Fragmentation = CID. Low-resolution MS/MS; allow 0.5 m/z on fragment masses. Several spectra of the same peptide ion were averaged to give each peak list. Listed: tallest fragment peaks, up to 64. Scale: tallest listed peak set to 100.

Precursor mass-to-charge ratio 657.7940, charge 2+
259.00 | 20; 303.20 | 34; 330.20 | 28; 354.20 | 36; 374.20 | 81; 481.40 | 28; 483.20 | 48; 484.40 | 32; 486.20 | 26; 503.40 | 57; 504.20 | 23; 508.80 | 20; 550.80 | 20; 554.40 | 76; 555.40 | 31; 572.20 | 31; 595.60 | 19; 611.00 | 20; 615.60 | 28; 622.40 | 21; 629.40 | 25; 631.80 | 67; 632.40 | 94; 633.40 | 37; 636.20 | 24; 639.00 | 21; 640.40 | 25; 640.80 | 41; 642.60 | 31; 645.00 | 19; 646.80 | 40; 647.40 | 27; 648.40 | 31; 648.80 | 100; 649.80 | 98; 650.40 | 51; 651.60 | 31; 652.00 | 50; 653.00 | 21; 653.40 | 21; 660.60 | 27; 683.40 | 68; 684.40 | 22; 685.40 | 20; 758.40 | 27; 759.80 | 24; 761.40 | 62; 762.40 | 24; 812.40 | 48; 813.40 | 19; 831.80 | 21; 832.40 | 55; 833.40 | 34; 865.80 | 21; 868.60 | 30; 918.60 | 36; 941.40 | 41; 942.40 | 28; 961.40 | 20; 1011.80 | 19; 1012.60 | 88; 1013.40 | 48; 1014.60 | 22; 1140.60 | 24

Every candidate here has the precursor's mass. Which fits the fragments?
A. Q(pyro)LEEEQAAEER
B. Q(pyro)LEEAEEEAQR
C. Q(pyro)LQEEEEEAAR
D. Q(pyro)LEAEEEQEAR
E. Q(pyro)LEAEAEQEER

Answer: B
The b and y ion matches total 8 for A, 16 for B, 4 for C, 10 for D and 7 for E.

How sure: near certain
Explained peaks: 303.20 is y2 | 354.20 is b3 | 374.20 is y3 | 481.40 is y8^2 | 483.20 is b4 | 486.20 is y4-17 | 503.40 is y4 | 504.20 is y4 M+1 | 554.40 is b5 | 555.40 is b5 M+1 | 632.40 is y5 | 633.40 is y5 M+1 | 648.80 is precursor-18^2 | 683.40 is b6 | 684.40 is b6 M+1 | 761.40 is y6 | 762.40 is y6 M+1 | 812.40 is b7 | 813.40 is b7 M+1 | 832.40 is y7 | 833.40 is y7 M+1 | 941.40 is b8 | 942.40 is b8 M+1 | 961.40 is y8 | 1012.60 is b9 | 1013.40 is b9 M+1 | 1140.60 is b10